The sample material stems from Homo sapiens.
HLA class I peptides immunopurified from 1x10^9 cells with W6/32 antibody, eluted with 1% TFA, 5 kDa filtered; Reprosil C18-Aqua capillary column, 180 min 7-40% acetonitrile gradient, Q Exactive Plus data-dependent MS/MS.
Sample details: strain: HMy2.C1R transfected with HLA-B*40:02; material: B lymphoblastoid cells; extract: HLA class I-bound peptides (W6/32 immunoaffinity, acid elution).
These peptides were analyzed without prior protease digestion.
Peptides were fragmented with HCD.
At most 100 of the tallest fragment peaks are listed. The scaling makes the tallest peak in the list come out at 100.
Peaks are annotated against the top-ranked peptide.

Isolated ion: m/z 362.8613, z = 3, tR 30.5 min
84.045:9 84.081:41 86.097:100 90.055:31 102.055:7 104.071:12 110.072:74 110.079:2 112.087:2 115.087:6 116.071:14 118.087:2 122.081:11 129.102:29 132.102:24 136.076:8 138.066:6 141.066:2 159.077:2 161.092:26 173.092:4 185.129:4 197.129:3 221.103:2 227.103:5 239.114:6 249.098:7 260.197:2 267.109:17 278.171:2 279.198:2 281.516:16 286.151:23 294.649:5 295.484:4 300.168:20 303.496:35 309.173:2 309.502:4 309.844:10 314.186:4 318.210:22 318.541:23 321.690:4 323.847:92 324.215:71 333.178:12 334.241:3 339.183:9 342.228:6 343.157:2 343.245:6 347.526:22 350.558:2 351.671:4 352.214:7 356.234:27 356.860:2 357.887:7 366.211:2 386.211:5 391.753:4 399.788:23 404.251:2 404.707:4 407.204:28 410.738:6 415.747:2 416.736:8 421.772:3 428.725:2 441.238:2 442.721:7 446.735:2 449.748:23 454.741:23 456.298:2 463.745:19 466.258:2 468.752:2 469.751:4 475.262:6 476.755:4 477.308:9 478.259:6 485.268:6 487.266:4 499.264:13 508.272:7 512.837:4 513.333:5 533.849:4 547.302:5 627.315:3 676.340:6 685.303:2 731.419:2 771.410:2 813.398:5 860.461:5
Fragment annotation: y1 +A (90.055); y2 +A (161.092); y7²⁺ (410.738); y8²⁺ +E (475.262); b2 +HE (267.109); b5 +FRD (685.303); b5²⁺ (343.157); b6 +K (813.398); b6²⁺ (407.204); b7²⁺ +L (463.745); b8²⁺ +A (499.264); y8-H2O²⁺ (466.258); b2-H2O (249.098); b7-H2O²⁺ (454.741); a2 (239.114); parent-H2O³⁺ (356.860); internal FRDK (547.302); imm E-H2O (84.045); imm K-NH3 (84.081); imm L/I (86.097); imm E (102.055); imm H (110.072); imm R-NH3 (112.087)
Candidate sequences:
#1 HEFRDKLAA (confidence 0.99)
Modified residues: none
Molecular formula: C48H75N15O14
Precursor mass error: +0.3 ppm
Protein's organism: Homo sapiens
Precursor neutral mass: 1085.562 Da